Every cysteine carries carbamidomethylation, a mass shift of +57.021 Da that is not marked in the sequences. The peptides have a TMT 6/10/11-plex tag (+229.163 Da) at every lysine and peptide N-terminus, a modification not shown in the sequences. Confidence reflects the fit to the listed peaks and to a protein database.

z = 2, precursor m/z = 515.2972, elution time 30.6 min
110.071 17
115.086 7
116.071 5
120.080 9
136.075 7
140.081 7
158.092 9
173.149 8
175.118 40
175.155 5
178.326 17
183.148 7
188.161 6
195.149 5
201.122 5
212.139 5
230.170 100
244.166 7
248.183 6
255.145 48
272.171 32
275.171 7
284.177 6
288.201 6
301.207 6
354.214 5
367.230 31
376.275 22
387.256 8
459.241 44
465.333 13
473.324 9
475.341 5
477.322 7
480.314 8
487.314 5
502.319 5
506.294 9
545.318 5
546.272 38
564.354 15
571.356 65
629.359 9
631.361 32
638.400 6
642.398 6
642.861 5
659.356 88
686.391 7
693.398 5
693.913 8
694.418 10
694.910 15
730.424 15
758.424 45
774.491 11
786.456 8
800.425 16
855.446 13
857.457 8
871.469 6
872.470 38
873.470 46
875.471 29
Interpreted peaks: 175.118 [y1], 272.171 [y2], 571.356 [y5], 459.241 [b3], 546.272 [b4], 659.356 [b5], 758.424 [b6], 158.092 [y1-NH3], 255.145 [y2-NH3], 354.214 [y3-NH3], 631.361 [a5], 506.294 [precursor-H2O²⁺], 230.170 [intact tag]
Proposed peptide: GGDSLVPR
Reliability: 99%
Chemical formula: C41[13C]4H77N12[15N]O14; Calculated monoisotopic mass: 1028.5817 Da; From protein: Inositol 1,4,5-trisphosphate-gated calcium channel ITPR1 (ITPR1, Q14643)

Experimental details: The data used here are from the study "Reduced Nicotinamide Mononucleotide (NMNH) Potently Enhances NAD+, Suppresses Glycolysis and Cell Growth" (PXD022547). Sample species: Homo sapiens. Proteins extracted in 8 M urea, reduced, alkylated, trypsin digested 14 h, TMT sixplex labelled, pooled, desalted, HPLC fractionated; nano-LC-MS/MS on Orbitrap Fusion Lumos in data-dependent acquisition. Sample conditions: material: cultured cells. Digestion: trypsin. Fragment spectra were generated by HCD and measured on Orbitrap Fusion Lumos.